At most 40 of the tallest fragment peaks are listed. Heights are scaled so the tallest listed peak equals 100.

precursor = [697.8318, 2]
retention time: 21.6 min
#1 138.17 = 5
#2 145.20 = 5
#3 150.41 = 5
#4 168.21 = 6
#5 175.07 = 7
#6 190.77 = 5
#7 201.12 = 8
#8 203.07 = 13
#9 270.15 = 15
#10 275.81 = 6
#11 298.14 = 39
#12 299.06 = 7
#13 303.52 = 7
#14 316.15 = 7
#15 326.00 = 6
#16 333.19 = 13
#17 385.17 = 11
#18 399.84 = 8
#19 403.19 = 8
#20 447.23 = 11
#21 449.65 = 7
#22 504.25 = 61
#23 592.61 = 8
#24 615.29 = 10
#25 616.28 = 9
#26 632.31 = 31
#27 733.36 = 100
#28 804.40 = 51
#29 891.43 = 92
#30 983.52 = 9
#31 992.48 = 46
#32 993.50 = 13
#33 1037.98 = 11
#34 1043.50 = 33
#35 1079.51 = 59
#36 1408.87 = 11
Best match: DSLSTSATQGNGTR
Confidence: very strong
Mods: none
Monoisotopic mass: 1393.6433 Da
Error: +4.1 ppm
Share of listed intensity explained: 76%
Cleavages seen: 10 of 13
Source protein: Leucine-rich repeat-containing protein 36 (LRRC36, Q1X8D7)
Residues: 209-222
Ion assignments:
| m/z | ion |
|---|---|
| 175.07 | a_2 |
| 201.12 | int SL |
| 203.07 | b_2 |
| 298.14 | b_3-H2O |
| 316.15 | b_3 |
| 333.19 | y_3 |
| 385.17 | b_4-H2O |
| 403.19 | b_4 |
| 447.23 | y_4 |
| 504.25 | y_5 |
| 615.29 | y_6-NH3 |
| 632.31 | y_6 |
| 733.36 | y_7 |
| 804.40 | y_8 |
| 891.43 | y_9 |
| 992.48 | y_10 |
| 1079.51 | y_11 |

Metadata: Species of origin: Homo sapiens. The proteins underwent trypsin digestion. How were the ions fragmented? By HCD.